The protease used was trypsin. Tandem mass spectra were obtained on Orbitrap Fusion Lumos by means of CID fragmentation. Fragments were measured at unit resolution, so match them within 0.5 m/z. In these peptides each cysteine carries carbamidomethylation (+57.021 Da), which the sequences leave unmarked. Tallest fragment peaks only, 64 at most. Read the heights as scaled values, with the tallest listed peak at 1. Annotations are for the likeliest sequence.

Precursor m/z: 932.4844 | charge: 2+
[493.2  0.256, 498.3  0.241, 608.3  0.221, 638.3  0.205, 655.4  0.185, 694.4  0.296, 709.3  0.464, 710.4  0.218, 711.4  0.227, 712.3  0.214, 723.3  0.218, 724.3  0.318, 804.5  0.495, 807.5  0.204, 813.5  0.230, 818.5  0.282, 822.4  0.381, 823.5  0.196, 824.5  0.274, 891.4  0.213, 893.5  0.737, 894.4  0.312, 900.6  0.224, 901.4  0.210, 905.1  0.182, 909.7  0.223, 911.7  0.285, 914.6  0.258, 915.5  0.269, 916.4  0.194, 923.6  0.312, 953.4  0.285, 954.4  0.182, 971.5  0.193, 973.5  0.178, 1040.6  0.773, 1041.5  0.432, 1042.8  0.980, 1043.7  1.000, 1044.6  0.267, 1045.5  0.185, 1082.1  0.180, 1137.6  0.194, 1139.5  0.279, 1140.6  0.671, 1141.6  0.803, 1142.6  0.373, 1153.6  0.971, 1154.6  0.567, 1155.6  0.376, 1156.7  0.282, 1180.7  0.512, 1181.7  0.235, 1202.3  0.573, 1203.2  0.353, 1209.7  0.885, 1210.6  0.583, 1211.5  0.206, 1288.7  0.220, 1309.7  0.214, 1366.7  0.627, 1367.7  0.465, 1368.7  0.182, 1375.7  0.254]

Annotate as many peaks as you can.
493.2 (y4+), 608.3 (y5+ +D), 709.3 (y6+ +T), 822.4 (y7+ +I), 893.5 (y8+ +A), 1040.6 (y9+ +F), 1153.6 (y10+ +L), 1309.7 (y12+ +GV), 655.4 (y12++), 1366.7 (y13+ +G), 498.3 (b5+), 711.4 (b8+ +GGV), 824.5 (b9+ +L), 971.5 (b10+ +F), 694.4 (b8-NH3+), 807.5 (b9-NH3+), 1137.6 (b12-H2O+), 923.6 (prec-H2O++), 710.4 (y6+ M+1), 823.5 (y7+ M+1), 894.4 (y8+ M+1), 1041.5 (y9+ M+1), 1154.6 (y10+ M+1), 1367.7 (y13+ M+1)

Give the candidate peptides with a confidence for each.
PNSAQGGVLFAITDAFQK
Certainty: 0.99